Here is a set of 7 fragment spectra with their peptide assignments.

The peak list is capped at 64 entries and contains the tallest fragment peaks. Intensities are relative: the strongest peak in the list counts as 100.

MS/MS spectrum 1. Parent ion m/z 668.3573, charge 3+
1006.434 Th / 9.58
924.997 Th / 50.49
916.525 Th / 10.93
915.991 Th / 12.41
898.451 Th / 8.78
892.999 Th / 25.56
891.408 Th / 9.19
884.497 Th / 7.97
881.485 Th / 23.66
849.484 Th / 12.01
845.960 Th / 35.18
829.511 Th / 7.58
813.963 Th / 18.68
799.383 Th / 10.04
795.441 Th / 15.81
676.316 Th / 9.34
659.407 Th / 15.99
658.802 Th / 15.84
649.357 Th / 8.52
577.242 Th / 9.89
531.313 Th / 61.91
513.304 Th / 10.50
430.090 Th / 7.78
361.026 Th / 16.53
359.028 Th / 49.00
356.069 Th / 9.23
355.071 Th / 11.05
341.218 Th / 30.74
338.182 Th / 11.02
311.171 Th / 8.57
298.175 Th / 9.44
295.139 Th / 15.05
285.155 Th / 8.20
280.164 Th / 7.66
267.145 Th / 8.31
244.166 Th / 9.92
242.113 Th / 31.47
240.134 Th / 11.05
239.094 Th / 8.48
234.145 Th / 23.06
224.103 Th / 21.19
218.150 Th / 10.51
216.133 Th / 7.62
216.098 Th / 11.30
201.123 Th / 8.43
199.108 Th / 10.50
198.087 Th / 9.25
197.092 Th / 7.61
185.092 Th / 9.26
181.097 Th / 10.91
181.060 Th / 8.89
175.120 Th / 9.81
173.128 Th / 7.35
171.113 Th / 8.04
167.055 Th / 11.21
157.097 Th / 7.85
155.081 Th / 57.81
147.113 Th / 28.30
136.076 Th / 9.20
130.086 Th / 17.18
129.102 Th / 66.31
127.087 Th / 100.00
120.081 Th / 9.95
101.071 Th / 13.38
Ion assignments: y1+ +K (147.113), y2+ +S (234.145), y5+ +PTV (531.313), y6+ +K (659.407), y8+ +AV (829.511), y15++ (795.441), y16++ +T (845.960), y17++ +A (881.485), y18++ +S (924.997), b2+ +GP (155.081), b3+ +S (242.113), y1-H2O+ (129.102), y1-NH3+ (130.086), y2-H2O+ (216.133), y5-H2O+ (513.304), y16-CH4SO++ (813.963), y17-CH4SO++ (849.484), y18-CH4SO++ (892.999), y18-H2O++ (915.991), b3-H2O+ (224.103), b4-H2O+ (295.139), a2+ (127.087), int. PS-CO (157.097), int. AV (171.113), int. TV-CO (173.128), int. PT-H2O (181.097), int. PS (185.092), int. PT (199.108), int. TV (201.123), int. PTV-H2O (280.164), int. PTV (298.175)
Sequences that fit:
* GPSATTRPAM(+15.99)TSAVKPTVSK, 0.90
Intensity explained: 65%
Stretches of unproven order: G1-P2, T6-S12, A13-V14, P16-V18

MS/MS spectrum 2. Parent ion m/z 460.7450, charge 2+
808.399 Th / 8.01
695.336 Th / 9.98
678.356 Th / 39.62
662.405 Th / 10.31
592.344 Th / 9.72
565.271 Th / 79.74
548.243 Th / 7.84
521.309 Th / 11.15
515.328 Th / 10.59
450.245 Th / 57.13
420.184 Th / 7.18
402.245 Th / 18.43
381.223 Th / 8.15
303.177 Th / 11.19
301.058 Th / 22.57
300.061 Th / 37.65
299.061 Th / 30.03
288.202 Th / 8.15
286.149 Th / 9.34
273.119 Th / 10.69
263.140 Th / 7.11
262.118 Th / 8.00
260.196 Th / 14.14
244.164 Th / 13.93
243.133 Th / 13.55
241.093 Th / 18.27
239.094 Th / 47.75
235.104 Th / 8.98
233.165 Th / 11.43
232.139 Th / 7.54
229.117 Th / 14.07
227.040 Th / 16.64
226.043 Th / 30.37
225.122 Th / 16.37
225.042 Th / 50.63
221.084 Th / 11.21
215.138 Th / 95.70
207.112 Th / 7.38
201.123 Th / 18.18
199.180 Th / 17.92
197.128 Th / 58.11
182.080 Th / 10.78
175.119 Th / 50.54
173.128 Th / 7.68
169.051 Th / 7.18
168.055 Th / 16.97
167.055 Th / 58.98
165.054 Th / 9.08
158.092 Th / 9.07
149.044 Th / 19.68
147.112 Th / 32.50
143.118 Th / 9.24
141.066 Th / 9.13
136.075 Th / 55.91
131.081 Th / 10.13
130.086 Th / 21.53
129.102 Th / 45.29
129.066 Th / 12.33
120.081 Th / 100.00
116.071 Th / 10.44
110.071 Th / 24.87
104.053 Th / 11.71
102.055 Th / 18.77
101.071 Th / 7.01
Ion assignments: y1+ +R (175.119), y2+ +Q (303.177), y3+ +F (450.245), y4+ +D (565.271), y5+ +I (678.356), b2+ +EL (243.133), y1-NH3+ (158.092), y2-NH3+ (286.149), y4-NH3+ (548.243), b2-H2O+ (225.122), a1+ (102.055), a2+ (215.138), immonium Q (101.071), immonium F (120.081)
Sequences that fit:
* ELIDFQR, 0.99
Intensity explained: 35%
Stretches of unproven order: E1-L2

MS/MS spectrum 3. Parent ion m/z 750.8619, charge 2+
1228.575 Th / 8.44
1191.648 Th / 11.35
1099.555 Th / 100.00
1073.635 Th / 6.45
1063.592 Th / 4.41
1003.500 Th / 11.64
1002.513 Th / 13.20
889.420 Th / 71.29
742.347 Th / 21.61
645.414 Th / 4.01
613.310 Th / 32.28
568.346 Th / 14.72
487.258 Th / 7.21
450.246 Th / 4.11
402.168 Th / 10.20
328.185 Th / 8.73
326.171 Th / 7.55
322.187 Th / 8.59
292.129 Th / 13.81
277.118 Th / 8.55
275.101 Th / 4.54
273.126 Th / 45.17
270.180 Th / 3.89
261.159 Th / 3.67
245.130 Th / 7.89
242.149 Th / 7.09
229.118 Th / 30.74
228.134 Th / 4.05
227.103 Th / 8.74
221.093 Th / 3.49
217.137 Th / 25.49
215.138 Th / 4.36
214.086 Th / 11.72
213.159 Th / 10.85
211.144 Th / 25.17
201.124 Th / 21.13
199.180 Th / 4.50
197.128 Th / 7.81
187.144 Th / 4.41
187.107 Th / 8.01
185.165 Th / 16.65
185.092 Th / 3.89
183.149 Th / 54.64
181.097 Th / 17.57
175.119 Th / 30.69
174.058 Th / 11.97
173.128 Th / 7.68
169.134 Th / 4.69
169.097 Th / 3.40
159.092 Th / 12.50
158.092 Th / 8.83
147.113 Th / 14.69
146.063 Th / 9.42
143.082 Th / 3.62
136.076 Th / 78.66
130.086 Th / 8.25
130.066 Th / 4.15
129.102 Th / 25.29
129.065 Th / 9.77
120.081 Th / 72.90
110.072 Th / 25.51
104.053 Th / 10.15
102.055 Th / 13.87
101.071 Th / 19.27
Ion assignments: y1+ +R (175.119), y2+ +F (322.187), y3+ +Q (450.246), y4+ +Y (613.310), y5+ +E (742.347), y6+ +F (889.420), y8+ +PI (1099.555), b1+ +(+42.01)-M (174.058), b2+ +V (273.126), b3+ +E (402.168), y1-NH3+ (158.092), a1+ (146.063), a2+ (245.130), int. PI-CO (183.149), int. VE-CO (201.124), int. PI (211.144), int. EP (227.103), int. VE (229.118), int. IF (261.159), int. FE (277.118), int. YQ (292.129), int. VEP (326.171), int. EPIF (487.258), immonium Q (101.071), immonium E (102.055), immonium M (104.053), immonium F (120.081), immonium Y (136.076)
Sequences that fit:
* (+42.01)-MVEPIFEYQFR, 0.99
Intensity explained: 68%
Stretches of unproven order: P4-I5

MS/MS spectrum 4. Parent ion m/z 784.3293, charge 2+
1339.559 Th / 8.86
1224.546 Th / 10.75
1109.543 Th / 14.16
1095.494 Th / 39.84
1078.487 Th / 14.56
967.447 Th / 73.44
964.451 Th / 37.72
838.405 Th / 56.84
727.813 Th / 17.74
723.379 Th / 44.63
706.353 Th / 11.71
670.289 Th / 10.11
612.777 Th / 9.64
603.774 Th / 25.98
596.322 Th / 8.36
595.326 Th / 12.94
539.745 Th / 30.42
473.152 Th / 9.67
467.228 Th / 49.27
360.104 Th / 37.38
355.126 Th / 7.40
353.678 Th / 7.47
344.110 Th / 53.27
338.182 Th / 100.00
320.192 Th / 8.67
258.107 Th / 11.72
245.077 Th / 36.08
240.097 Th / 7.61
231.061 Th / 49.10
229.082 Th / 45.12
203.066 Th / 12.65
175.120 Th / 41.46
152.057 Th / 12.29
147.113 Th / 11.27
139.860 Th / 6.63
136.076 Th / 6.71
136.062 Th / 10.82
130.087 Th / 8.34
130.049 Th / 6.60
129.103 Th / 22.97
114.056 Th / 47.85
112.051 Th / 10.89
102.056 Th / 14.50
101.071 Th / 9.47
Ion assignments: y1+ +R (175.120), y2+ +Y (338.182), y3+ +E (467.228), y4+ +K (595.326), y5+ +Q (723.379), y6+ +D (838.405), y7+ +E (967.447), y8+ +Q (1095.494), y9+ +E (1224.546), y9++ (612.777), y10+ +D (1339.559), y10++ (670.289), y11++ +D (727.813), b1+ +(+42.01)-A (114.056), b2+ +D (229.082), b3+ +D (344.110), b4+ +E (473.152), y5-NH3+ (706.353), y8-NH3+ (1078.487), y8-NH3++ (539.745), y9-H2O++ (603.774), int. DD-CO (203.066), int. DD (231.061), int. EQ-H2O (240.097), int. DE (245.077), int. EQ (258.107), int. DDE (360.104), immonium Q (101.071), immonium E (102.056), immonium Y (136.076)
Sequences that fit:
* (+42.01)-ADDEQEDQKEYR, 0.99
Intensity explained: 84%
Stretches of unproven order: none

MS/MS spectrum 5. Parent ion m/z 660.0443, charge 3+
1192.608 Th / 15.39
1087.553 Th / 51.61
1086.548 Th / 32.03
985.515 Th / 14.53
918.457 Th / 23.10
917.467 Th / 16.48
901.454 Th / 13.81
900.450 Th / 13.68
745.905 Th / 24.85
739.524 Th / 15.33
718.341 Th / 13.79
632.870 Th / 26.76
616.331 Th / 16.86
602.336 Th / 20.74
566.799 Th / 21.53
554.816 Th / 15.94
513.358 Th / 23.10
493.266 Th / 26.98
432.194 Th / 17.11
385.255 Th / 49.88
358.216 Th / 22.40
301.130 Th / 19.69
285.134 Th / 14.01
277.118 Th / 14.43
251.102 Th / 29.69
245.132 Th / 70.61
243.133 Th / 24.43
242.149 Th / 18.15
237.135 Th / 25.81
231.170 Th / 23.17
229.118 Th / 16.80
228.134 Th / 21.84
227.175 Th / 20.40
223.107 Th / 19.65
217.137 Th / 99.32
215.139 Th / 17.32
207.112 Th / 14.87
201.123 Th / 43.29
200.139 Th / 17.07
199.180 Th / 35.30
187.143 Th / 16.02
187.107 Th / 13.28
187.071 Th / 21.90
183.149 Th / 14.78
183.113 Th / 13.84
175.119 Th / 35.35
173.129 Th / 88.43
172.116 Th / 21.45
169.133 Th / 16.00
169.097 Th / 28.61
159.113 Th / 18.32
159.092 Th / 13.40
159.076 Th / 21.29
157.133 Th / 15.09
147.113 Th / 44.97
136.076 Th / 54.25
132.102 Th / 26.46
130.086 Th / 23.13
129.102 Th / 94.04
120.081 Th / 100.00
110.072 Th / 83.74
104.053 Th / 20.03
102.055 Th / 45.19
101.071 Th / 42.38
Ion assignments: y1+ +R (175.119), y3+ +PL (385.255), y4+ +K (513.358), y6+ +LI (739.524), y11++ (632.870), b2+ +MI (245.132), b3+ +I (358.216), y13-NH3++ (745.905), a2+ (217.137), immonium Q (101.071), immonium E (102.055), immonium M (104.053)
Sequences that fit:
* MIIIQDGPNQELIKPLR, 0.90
Intensity explained: 25%
Stretches of unproven order: M1-I2, I4-D6, G7-E11, P15-L16

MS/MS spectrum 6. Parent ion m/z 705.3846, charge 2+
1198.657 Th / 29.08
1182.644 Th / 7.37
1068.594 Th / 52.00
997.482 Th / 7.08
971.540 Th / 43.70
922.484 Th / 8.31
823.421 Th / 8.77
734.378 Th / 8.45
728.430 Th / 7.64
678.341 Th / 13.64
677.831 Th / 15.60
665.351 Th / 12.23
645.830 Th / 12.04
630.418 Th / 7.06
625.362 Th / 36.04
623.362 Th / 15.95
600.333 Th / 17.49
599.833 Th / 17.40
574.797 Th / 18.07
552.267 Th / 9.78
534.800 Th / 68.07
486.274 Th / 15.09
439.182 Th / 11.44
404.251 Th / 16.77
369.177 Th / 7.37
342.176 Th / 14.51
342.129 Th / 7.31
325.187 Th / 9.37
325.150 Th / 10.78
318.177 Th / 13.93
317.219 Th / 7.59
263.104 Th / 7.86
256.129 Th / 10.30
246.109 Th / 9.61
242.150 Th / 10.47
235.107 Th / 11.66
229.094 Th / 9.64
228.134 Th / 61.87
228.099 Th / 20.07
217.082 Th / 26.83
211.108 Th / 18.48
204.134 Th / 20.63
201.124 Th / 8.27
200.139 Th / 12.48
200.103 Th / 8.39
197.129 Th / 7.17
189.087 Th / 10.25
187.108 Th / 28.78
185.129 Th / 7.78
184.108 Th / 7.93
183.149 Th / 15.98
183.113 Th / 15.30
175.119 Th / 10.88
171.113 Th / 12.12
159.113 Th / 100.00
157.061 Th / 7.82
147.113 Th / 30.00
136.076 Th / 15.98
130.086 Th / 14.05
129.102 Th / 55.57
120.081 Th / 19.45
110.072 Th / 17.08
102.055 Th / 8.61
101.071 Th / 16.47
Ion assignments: y1+ +K (147.113), y3+ +AV (317.219), y4+ +S (404.251), y6+ +LI (630.418), y9+ +PED (971.540), y9++ (486.274), y10+ +P (1068.594), y10++ (534.800), y11+ +N (1182.644), b2+ +LN (228.134), b3+ +N (342.176), y1-H2O+ (129.102), y1-NH3+ (130.086), b2-NH3+ (211.108), b3-NH3+ (325.150), a2+ (200.139), int. PED (342.129), int. PPED (439.182), int. PPEDL (552.267), int. PPEDLI (665.351), immonium E (102.055)
Sequences that fit:
* LNNPPEDLISAVK, 0.99
Intensity explained: 42%
Stretches of unproven order: L1-N2, P5-D7, A11-V12

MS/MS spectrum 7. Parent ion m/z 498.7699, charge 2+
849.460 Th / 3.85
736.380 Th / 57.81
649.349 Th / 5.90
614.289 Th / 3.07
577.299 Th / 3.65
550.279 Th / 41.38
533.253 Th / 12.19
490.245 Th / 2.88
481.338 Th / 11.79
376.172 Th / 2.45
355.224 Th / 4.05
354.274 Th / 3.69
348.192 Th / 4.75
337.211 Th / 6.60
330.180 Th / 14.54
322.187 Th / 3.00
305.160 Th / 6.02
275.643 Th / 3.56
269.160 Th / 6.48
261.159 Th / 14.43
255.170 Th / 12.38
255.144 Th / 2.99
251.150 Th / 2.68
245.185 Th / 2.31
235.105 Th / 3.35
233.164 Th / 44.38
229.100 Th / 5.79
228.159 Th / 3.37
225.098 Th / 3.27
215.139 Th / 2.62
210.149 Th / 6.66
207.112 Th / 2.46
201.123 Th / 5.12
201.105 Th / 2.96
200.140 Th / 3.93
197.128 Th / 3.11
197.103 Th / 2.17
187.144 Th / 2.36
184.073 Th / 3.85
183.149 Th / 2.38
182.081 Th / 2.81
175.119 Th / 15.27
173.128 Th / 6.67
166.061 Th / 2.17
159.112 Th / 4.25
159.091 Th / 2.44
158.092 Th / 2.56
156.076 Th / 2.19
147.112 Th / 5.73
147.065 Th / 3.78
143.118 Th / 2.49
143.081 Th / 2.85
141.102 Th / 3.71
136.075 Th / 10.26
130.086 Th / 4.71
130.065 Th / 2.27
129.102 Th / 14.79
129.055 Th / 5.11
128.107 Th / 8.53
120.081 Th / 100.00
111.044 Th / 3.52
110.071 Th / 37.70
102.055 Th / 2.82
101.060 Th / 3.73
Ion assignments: y1+ +R (175.119), y2+ +F (322.187), y4+ +PM (550.279), y4++ (275.643), y5+ +V (649.349), y6+ +S (736.380), y7+ +L (849.460), b2+ +FL (261.159), b3+ +S (348.192), y1-NH3+ (158.092), y2-NH3+ (305.160), y4-NH3+ (533.253), b3-H2O+ (330.180), a2+ (233.164), int. LS-CO (173.128), int. VP (197.128), int. PM-CO (201.105), int. LS (201.123), int. PM (229.100), immonium F (120.081)
Sequences that fit:
* FLSVPMFR, 0.99
Intensity explained: 61%
Stretches of unproven order: P5-M6

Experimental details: The sample derives from Drosophila melanogaster. Peptides were generated by digestion with trypsin. Setup: Q Exactive, HCD.